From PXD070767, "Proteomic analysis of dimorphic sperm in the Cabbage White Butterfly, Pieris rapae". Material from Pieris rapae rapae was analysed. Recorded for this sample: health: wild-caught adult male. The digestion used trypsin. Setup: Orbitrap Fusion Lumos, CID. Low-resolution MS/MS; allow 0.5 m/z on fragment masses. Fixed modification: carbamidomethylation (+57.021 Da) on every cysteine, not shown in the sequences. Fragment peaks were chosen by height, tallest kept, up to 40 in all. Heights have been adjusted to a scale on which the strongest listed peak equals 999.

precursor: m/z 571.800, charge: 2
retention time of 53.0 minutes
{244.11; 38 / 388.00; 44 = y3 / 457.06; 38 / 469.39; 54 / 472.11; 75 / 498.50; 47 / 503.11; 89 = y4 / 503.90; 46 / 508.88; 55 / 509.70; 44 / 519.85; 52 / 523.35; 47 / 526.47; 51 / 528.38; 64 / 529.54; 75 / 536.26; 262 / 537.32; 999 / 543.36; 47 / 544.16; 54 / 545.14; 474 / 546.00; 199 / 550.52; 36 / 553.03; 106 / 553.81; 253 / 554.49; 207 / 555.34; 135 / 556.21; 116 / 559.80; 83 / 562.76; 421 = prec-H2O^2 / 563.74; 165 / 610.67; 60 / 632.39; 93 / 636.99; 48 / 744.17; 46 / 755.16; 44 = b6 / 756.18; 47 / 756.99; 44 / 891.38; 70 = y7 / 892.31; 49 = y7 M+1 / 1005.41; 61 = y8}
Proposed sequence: HNFIQDLQK
Certainty: confident, 98%
Modifications: none
Intensity explained: 16%
Source protein: Uncharacterized protein (PIBRA_LOCUS10324, A0A9P0TLV2)
Location: 39-47
Order taken from the database: F3-Q5, L7-K9